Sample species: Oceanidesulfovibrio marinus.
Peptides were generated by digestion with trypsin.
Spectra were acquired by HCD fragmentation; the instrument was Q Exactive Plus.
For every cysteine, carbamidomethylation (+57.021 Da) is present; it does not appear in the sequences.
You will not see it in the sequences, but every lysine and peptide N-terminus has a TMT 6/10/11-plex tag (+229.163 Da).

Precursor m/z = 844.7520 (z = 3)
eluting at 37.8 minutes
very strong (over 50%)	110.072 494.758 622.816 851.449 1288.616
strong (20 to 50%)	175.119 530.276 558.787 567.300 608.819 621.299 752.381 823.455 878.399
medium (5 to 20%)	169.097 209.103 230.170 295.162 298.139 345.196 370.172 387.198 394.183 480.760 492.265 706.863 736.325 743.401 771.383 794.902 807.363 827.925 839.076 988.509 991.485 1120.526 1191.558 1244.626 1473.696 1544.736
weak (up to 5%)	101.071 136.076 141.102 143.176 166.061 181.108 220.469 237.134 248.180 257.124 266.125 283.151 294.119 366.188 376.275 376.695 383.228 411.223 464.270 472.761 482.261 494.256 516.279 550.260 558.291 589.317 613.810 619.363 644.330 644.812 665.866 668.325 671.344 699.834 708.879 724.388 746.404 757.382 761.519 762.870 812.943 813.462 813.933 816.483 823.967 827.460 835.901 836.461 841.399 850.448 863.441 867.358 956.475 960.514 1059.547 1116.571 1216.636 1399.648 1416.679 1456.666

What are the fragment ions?
  175.119 y1 +R
  387.198 y3 +PD
  550.260 y4 +Y
  621.299 y5 +A
  736.325 y6 +D
  807.363 y7 +A
  878.399 y8 +A
  991.485 y9 +I
  1120.526 y10 +E
  1191.558 y11 +A
  1288.616 y12 +P
  644.812 y12++
  1416.679 y13 +Q
  1473.696 y14 +G
  1544.736 y15 +A
  841.399 y16++ +H
  345.196 b1 +D
  492.265 b2 +F
  589.317 b3 +P
  752.381 b4 +Y
  851.449 b5 +V
  988.509 b6 +H
  494.758 b6++
  1059.547 b7 +A
  530.276 b7++
  1116.571 b8 +G
  558.787 b8++
  1244.626 b9 +Q
  622.816 b9++
  671.344 b10++ +P
  706.863 b11++ +A
  771.383 b12++ +E
  827.925 b13++ +I
  863.441 b14++ +A
  956.475 b16++ +AD
  370.172 y3-NH3
  1399.648 y13-NH3
  699.834 y13-H2O++
  1456.666 y14-NH3
  613.810 b9-H2O++
  762.870 b12-NH3++
  464.270 a2
  724.388 a4
  823.455 a5
  960.514 a6
  1216.636 a9
  839.076 precursor-NH3+++
  141.102 internal PA-CO
  169.097 internal PA
  181.108 internal HA-CO
  209.103 internal HA
  237.134 internal VH
  257.124 internal AGQ
  266.125 internal HAG
  298.139 internal PAE
  394.183 internal HAGQ
  411.223 internal PAEI
  482.261 internal PAEIA
  101.071 imm Q
  110.072 imm H
  136.076 imm Y
  230.170 whole tag

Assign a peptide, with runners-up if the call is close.
DFPYVHAGQPAEIAADAYPDR
Probability correct: 99%

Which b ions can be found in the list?
b1, b2, b3, b4, b5, b6, b7, b8, b9, b10, b11, b12, b13, b14 and b16.

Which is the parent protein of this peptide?
Efflux transporter periplasmic adaptor subunit (DQK91_16990, A0A6P1ZD36), residues 242 to 262; it is shared, with other genes numbering 1.